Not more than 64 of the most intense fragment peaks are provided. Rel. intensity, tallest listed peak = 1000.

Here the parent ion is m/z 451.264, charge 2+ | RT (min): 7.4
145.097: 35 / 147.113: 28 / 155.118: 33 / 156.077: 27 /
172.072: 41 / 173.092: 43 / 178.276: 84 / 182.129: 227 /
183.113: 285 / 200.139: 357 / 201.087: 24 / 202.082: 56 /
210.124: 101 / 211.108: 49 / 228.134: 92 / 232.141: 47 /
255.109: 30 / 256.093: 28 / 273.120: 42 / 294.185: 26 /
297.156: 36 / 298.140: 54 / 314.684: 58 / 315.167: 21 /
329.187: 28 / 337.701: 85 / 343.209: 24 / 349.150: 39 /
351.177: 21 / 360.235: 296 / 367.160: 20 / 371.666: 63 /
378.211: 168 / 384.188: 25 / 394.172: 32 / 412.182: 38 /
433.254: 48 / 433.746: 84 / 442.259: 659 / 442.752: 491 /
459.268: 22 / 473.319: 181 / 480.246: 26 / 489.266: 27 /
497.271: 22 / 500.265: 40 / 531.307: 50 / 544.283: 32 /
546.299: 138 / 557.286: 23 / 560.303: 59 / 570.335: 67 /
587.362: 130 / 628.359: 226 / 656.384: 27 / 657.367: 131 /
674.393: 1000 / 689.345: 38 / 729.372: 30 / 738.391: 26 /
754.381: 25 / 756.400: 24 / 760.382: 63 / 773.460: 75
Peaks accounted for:
mz,ion
147.113,y1
360.235,y3
473.319,y4
587.362,y5
294.185,y5 2+
674.393,y6
337.701,y6 2+
773.460,y7
228.134,b2
315.167,b3
378.211,b7 2+
343.209,y3-NH3
570.335,y5-NH3
656.384,y6-H2O
657.367,y6-NH3
329.187,y6-NH3 2+
210.124,b2-H2O
211.108,b2-NH3
297.156,b3-H2O
298.140,b3-NH3
412.182,b4-NH3
738.391,b7-NH3
200.139,a2
442.259,p-H2O 2+
442.752,p-NH3 2+
202.082,SN internal
Peptide: QVSNIGRK
Est. probability: 0.99
Could also be: nothing close
Elemental formula: C37H68N14O12
Share of listed intensity explained: 66%
Cleavages seen: 6 of 7
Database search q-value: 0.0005
Stretches of unproven order: G6-R7

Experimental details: Organisms in this study: Homo sapiens and Mus musculus. Conditions of this sample: genotype: JMJD5 catalytically dead mutant. The proteins underwent trypsin digestion. Acquisition details: instrument Orbitrap Fusion Lumos, fragmentation HCD.